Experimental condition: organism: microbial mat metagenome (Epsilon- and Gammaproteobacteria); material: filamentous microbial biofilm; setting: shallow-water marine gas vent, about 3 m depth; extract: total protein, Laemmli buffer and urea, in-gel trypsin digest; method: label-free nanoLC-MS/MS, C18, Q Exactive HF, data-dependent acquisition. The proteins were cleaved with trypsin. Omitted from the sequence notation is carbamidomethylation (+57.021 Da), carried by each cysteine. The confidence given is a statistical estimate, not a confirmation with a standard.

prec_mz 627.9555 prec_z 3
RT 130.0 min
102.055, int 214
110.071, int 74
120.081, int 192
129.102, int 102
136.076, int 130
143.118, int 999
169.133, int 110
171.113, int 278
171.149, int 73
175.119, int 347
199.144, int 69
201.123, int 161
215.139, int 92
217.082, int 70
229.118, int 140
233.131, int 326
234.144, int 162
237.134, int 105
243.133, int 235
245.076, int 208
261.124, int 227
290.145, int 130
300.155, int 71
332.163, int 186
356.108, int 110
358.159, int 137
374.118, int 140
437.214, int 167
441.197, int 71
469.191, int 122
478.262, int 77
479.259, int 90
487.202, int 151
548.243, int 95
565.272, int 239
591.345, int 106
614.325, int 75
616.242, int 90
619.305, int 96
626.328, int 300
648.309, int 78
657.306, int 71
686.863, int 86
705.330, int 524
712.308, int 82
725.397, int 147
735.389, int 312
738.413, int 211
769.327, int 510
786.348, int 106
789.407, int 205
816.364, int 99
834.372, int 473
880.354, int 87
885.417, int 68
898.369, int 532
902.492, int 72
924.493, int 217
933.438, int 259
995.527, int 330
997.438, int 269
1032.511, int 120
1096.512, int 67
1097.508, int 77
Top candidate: GIEDELEVVEGM(+15.99)QFDR
Estimated confidence: 99%
Molecular formula: C79H124N20O31S; Error: -0.8 ppm; Bond coverage: 12 of 15; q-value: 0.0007; Residues whose order the peaks leave open: G1-I2, D4-L6
Interpreted peaks: 102.055 is imm E, 120.081 is imm F, 143.118 is a2, 171.113 is b2, 175.119 is y1, 290.145 is y2, 300.155 is b3, 356.108 is internal EDE-H2O, 358.159 is internal IED, 374.118 is internal EDE, 437.214 is y3, 487.202 is internal IEDE, 548.243 is y4-NH3, 565.272 is y4, 648.309 is y5-CH4SO, 657.306 is b6, 705.330 is y6-CH4SO, 712.308 is y5, 769.327 is y6, 786.348 is b7, 834.372 is y7-CH4SO, 880.354 is y7-H2O, 885.417 is b8, 898.369 is y7, 933.438 is y8-CH4SO, 997.438 is y8, 1032.511 is y9-CH4SO, 1096.512 is y9, 1097.508 is y9 isotope